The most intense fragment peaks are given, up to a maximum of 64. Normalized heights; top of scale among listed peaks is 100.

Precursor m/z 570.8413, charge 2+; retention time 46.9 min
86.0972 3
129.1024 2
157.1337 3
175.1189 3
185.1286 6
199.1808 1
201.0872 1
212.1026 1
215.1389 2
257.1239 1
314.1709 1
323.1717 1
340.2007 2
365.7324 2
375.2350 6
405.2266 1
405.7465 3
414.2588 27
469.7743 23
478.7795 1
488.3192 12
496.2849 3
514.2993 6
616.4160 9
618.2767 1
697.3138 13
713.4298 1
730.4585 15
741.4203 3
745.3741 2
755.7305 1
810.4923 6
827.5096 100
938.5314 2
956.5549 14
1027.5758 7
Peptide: IAEPNKLTVR (confidence 99%)
Formula: C50H89N15O15; Monoisotopic mass: 1139.6663 Da; Mass error: +1.6 ppm; Bonds covered: 8 of 9; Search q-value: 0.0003; Source protein: Sushi-repeat-containing protein SRPX (Srpx, Q9R0M3); Precursor neutral mass: 1139.668 Da; Order not fixed by the main ion series: T8-V9
Assignments:
86.0972 3 imm(L/I)
129.1024 2 ?
157.1337 3 a_2
175.1189 3 y_1
185.1286 6 b_2
199.1808 1 ?
201.0872 1 int AE
212.1026 1 int PN
215.1389 2 int LT
257.1239 1 ?
314.1709 1 b_3
323.1717 1 ?
340.2007 2 int PNK
365.7324 2 y_6²⁺
375.2350 6 y_3
405.2266 1 ?
405.7465 3 y_7-NH3²⁺
414.2588 27 y_7²⁺
469.7743 23 y_8-H2O²⁺
478.7795 1 y_8²⁺
488.3192 12 y_4
496.2849 3 ?
514.2993 6 y_9²⁺
616.4160 9 y_5
618.2767 1 ?
697.3138 13 ?
713.4298 1 y_6-NH3
730.4585 15 y_6
741.4203 3 ?
745.3741 2 ?
755.7305 1 ?
810.4923 6 ?
827.5096 100 y_7
938.5314 2 ?
956.5549 14 y_8
1027.5758 7 ?

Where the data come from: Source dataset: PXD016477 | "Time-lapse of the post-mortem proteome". The specimen is from Mus musculus. Recorded for this sample: strain: CBB6F1; material: mandible (dentary); genotype: wild type; treatment: post-mortem at 21 °C; time: 24 h post-mortem. The digest was prepared with trypsin. MS instrument: Q Exactive.